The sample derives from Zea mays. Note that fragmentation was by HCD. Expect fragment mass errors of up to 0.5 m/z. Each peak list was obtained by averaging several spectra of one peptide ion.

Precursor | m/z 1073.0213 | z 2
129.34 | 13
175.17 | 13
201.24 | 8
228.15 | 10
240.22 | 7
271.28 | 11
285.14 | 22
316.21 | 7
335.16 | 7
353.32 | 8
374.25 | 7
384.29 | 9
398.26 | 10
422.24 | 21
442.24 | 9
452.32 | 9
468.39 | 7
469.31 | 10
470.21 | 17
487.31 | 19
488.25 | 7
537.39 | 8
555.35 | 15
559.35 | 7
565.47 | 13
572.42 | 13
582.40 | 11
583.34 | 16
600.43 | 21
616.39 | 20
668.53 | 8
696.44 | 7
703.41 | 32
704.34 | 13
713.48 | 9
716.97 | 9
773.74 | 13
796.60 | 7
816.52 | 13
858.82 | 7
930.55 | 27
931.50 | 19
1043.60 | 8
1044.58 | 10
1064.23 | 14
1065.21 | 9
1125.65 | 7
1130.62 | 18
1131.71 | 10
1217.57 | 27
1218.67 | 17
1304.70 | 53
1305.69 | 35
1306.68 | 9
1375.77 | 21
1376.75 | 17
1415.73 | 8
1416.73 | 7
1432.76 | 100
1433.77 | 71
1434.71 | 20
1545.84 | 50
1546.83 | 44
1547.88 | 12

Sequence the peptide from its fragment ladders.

With m/z 1073.0213 and charge 2+, the precursor has a neutral mass of 2144.028 Da.

From the C-terminus, the y series, with water plus one proton (19.018) as its origin:
y? 335.16: +316.14 = unidentified residues
y? 422.24: +87.08 = S
y? 559.35: +137.11 = H
y? 616.39: +57.04 = G
y? 703.41: +87.02 = S
y? 816.52: +113.11 = L/I
y? 930.55: +114.03 = N
y? 1043.60: +113.05 = L/I
y? 1130.62: +87.02 = S
y? 1217.57: +86.95 = S
y? 1304.70: +87.13 = S
y? 1375.77: +71.07 = A
y? 1432.76: +56.99 = G
y? 1545.84: +113.08 = L/I
From the end of the y ladder to the whole peptide (MH+): 599.20 = unidentified residues

b series, N-terminal end first, starting from the mass of a proton (1.007):
b? 316.21: +315.20 = a gap (could be E + W, in either order)
b? 487.31: +171.10 = a gap (could be G + N, in either order)
b? 600.43: +113.12 = L/I
b? 713.48: +113.05 = L/I

Result: (315.20 Da)(171.10 Da)LLGASSSLNLSGHS(316.14 Da), incomplete where a mass is shown. Any L could be I.

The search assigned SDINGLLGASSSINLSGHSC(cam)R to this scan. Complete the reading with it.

The gap of 315.20 is SDI, calculated 315.143.
The gap of 171.10 is NG, calculated 171.064.
The gap of 316.14 is C(cam)R, calculated 316.132.
Total: 2144.028 Da calculated, 2144.028 Da from the precursor.

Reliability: confident, 99%
Peaks accounted for:
- y2, 335.16
- y3, 422.24
- y4, 559.35
- y5, 616.39
- y6, 703.41
- y7, 816.52
- y8, 930.55
- y9, 1043.60
- y10, 1130.62
- y11, 1217.57
- y12, 1304.70
- y13, 1375.77
- y14, 1432.76
- y14++, 716.97
- y15, 1545.84
- y15++, 773.74
- y17++, 858.82
- b3, 316.21
- b5, 487.31
- b6, 600.43
- b7, 713.48
- y14-NH3, 1415.73
- b5-H2O, 469.31
- b5-NH3, 470.21
- b6-H2O, 582.40
- b6-NH3, 583.34
- b7-NH3, 696.44
- a6, 572.42
- y1 or a2, 175.17
- prec-H2O++, 1064.23
- b5 iso1, 488.25
- y6 iso1, 704.34
- y8 iso1, 931.50
- y10 iso1, 1131.71
- y11 iso1, 1218.67
- y12 iso1, 1305.69
- y13 iso1, 1376.75
- y14-NH3 iso1, 1416.73
- y14 iso1, 1433.77
- y15 iso1, 1546.83